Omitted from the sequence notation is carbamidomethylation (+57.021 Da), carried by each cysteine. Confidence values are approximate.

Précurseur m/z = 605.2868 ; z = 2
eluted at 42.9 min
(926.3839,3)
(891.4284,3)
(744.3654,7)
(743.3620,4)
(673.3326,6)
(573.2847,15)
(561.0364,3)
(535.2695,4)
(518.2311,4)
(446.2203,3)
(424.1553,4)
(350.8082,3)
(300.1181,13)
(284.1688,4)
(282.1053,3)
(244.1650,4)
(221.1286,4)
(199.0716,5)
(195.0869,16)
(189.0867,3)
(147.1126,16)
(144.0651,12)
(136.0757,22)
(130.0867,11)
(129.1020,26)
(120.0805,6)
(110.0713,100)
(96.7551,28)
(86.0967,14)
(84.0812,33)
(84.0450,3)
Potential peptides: {"HGNDLLM[Oxidation]EHK": "confident, 99%"}
Elemental formula: C50H80N16O17S | Calculated mass: 1208.5608 Da | Matched intensity: 65% | Bonds covered: 5 of 9 | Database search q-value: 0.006 | Protein: Uncharacterized protein (TRIADDRAFT_63279, B3RVI5) | Residues: 257-266 | Residues whose order the peaks leave open: H1-G2, N3-D4, L6-E8
Assigned peaks: imm E-18 84.05; imm K-17 84.08; imm L/I 86.10; imm H 110.07; y1-18 129.10; y1-17 130.09; y1 147.11; b2 195.09; y2 284.17; b4 424.16; p-64(2+) 573.28; y5 673.33

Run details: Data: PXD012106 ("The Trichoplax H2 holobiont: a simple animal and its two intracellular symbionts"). Sample: Trichoplax sp. H2. Conditions of this sample: material: whole animals. Cleavage enzyme: trypsin. Instrument: Q Exactive, HCD.